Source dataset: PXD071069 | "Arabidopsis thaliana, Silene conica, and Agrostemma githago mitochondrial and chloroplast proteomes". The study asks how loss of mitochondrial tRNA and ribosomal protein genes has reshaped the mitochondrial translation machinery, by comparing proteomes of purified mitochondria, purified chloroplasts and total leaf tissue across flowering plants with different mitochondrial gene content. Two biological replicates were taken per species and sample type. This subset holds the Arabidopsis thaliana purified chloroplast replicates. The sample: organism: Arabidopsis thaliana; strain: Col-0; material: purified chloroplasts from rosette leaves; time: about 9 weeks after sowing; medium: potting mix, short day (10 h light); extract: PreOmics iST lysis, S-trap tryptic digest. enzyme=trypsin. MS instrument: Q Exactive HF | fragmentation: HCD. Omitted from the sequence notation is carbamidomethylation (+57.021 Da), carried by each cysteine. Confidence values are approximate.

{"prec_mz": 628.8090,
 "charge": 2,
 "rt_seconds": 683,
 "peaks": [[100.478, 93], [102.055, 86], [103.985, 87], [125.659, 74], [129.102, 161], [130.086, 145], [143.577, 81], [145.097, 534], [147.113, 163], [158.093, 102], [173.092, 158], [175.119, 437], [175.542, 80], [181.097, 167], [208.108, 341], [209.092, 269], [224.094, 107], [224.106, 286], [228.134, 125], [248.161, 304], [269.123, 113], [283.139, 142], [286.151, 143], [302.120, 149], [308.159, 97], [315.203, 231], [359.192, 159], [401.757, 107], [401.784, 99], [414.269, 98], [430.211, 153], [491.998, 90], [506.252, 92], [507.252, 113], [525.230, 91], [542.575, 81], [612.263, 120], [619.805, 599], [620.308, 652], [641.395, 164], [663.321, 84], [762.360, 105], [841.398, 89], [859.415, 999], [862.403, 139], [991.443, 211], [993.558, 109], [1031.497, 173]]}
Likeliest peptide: QPATPNAAEETK
ID confidence: 0.99
Elemental formula: C52H85N15O21 | Calculated mass: 1255.6044 Da | Share of listed intensity explained: 63% | Backbone bonds with an ion: 5 of 11 | Measured neutral mass: 1255.603 Da
Fragment assignments:
859.415  y8
620.308  prec-H2O++ 13C
619.805  prec-H2O++
145.097  internal AT-CO
208.108  b2-H2O
248.161  y2
209.092  b2-NH3
991.443  b10-H2O
1031.497  y10
147.113  y1
129.102  y1-H2O
359.192  y3-H2O
173.092  internal AT
430.211  y8++
130.086  y1-NH3
283.139  internal PNA
862.403  b9-H2O
612.263  internal PNAAEE
507.252  y10-H2O++
762.360  y7
841.398  y8-H2O
102.055  immonium E